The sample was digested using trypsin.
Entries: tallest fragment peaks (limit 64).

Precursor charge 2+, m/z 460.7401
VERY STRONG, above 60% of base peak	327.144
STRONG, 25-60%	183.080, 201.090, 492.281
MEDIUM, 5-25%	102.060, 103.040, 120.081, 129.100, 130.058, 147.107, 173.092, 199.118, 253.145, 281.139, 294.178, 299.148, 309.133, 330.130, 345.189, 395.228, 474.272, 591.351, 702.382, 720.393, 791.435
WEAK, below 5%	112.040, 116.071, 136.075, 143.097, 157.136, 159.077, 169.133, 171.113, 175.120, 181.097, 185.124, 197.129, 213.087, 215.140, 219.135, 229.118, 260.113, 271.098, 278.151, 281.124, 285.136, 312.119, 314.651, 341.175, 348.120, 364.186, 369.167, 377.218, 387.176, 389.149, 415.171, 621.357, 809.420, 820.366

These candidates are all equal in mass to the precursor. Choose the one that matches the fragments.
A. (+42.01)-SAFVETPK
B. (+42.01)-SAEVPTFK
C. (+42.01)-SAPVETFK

B: (+42.01)-SAEVPTFK. Matches among the b and y ions: 3 for A, 8 for B and 5 for C.

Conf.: very strong
Peak labels: 120.08 immonium F, 129.10 y1-H2O, 173.09 a2, 201.09 b2, 294.18 y2, 312.12 b3-H2O, 330.13 b3, 377.22 y3-H2O, 395.23 y3, 474.27 y4-H2O, 492.28 y4, 591.35 y5, 702.38 y6-H2O, 720.39 y6, 791.44 y7